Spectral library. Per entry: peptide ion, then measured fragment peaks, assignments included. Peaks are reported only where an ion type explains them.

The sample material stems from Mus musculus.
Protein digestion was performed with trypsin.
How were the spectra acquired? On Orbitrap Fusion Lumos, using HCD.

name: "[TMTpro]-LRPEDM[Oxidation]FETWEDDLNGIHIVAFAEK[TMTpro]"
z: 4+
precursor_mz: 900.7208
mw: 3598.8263
mz: [110.0714, 159.0918, 305.2144, 451.3198, 458.2649, 580.3622, 651.3997, 669.8409, 720.3646, 798.4689, 840.3979, 869.5075, 915.5220, 968.5735, 992.9534, 1081.6537, 1106.5116, 1135.0288]
int: [99, 14, 34, 42, 50, 40, 64, 21, 22, 67, 47, 100, 25, 68, 69, 24, 29, 74]
annotation: ["immonium H", "immonium W", "tag ion", "y1", "b5(2+)", "y2", "y3", "b8(2+)", "b9(2+)", "y4", "b18(3+)", "y5", "b5", "y6", "b13(2+)", "y7", "b15(2+)", "b16(2+)"]
Match confidence: 90%

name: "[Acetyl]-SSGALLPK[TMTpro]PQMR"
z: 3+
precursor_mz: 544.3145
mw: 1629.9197
mz: [145.0609, 175.1191, 199.0715, 216.0981, 226.1188, 242.1503, 256.0931, 266.1394, 274.1038, 305.2148, 306.1602, 327.1303, 329.1823, 345.1409, 434.2183, 440.2151, 458.2252, 482.2909, 502.3677, 514.2452, 522.3042, 530.3639, 530.8173, 531.2720, 587.3595, 643.4481, 643.9017, 679.4208, 707.9315, 751.4457, 1060.6279]
int: [2, 5, 4, 6, 2, 3, 21, 4, 28, 3, 1, 5, 3, 36, 2, 1, 7, 3, 2, 4, 3, 6, 100, 16, 24, 2, 18, 5, 5, 1, 6]
annotation: ["internal SG", "y1", "b2-H2O", "internal SGA", "internal PQ", "internal GAL", "b3-H2O", "y4(2+)", "b3", "tag ion", "y2", "b4-H2O", "internal SGAL", "b4", "y3", "b5-H2O", "b5", "y5(2+)", "internal PK[TMTpro]-CO", "y4-NH3", "y6-NH3(2+)", "internal PK[TMTpro]", "y6(2+)", "y4", "y7(2+)", "internal LPK[TMTpro]", "y8(2+)", "y9(2+)", "y10(2+)", "y11(2+)", "y6"]
Match confidence: 99%